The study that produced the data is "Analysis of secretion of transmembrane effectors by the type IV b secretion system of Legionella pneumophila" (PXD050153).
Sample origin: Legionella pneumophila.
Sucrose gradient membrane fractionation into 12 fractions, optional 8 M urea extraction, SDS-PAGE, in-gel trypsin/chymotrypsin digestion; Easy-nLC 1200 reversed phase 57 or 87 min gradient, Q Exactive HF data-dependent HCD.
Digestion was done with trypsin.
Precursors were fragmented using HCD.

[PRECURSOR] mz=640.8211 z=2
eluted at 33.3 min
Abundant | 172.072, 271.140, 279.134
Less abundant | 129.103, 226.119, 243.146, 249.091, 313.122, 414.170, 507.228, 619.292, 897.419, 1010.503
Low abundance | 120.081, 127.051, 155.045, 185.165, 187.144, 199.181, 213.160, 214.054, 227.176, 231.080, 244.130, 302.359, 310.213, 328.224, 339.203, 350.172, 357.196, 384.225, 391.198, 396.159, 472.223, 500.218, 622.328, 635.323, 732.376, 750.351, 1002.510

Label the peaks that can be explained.
immonium F 120.081; b2-NH3 155.045; b2 172.072; VI-CO internal 185.165; VI internal 213.160; a3 243.146; DK internal 244.130; b3 271.140; y2 279.134; KPM internal 357.196; b4 384.225; FDK internal 391.198; DKPM internal 472.223; y4 507.228; y5 635.323; y6 750.351; y7 897.419; b9 1002.510; y8 1010.503

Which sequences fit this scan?
#1 GNVIFDKPMPY [99%]

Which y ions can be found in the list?
y2, y4, y5, y6, y7 and y8.